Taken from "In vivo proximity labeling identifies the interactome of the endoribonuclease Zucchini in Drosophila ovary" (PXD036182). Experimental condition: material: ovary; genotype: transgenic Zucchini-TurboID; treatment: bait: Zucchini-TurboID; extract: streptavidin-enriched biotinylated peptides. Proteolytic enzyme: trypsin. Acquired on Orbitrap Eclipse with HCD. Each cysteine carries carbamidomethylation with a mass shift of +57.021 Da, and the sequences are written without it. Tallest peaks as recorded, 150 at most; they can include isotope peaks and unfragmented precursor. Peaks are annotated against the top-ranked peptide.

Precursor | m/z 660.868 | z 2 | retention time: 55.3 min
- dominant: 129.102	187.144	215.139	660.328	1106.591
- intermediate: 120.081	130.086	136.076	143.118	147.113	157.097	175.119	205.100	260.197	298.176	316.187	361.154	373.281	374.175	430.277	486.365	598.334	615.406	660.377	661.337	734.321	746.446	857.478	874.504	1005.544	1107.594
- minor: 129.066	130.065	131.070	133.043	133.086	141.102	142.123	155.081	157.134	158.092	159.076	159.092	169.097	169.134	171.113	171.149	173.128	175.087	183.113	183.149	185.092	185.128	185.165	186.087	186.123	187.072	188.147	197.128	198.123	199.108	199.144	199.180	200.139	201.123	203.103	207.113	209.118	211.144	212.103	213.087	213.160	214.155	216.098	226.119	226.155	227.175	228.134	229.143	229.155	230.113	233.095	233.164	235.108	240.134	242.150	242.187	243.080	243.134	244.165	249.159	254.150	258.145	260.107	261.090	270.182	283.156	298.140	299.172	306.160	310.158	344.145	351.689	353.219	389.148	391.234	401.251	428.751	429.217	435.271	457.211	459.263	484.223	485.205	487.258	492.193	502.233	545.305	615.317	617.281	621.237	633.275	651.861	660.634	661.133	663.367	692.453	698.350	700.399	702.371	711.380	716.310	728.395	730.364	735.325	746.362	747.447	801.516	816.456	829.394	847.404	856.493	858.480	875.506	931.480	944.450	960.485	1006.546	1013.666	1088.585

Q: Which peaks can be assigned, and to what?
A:
ion	m/z
y1-H2O	129.102
y1-NH3	130.086
y1	147.113
a2	187.144
a2 isotope	188.147
b2-H2O	197.128
internal LL-CO	199.180
internal TM-CO	205.100
b2	215.139
internal LL	227.175
internal TM	233.095
y2-H2O	242.187
internal ME-H2O	243.080
internal EL	243.134
internal MQ	260.107
y2	260.197
internal ME	261.090
b3-H2O	298.176
b3	316.187
internal TMQ	361.154
y3	373.281
internal MEL	374.175
internal QME	389.148
y7-H2O^2	428.751
b4-H2O	429.217
y4	486.365
internal MELL	487.258
internal TMQM	492.193
internal QMEL	502.233
y5	615.406
parent-H2O^2	651.861
y6	746.446
y6 isotope	747.447
y7-H2O	856.493
y7-NH3	857.478
y7-NH3 isotope	858.480
y7	874.504
y7 isotope	875.506
y8	1005.544
y8 isotope	1006.546
y9-H2O	1088.585
y9	1106.591
y9 isotope	1107.594

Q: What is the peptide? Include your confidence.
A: TITMQMELLLK, almost certain

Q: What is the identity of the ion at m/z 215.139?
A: m/z 215.139 is identified as b2, representing the first 2 residues (TI), charge 1+.

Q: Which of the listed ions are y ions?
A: y1, y2, y3, y4, y5, y6, y7, y8 and y9.

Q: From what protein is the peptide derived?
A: Programmed cell death protein 4 (Pdcd4, Q9VY91), residues 362 to 372.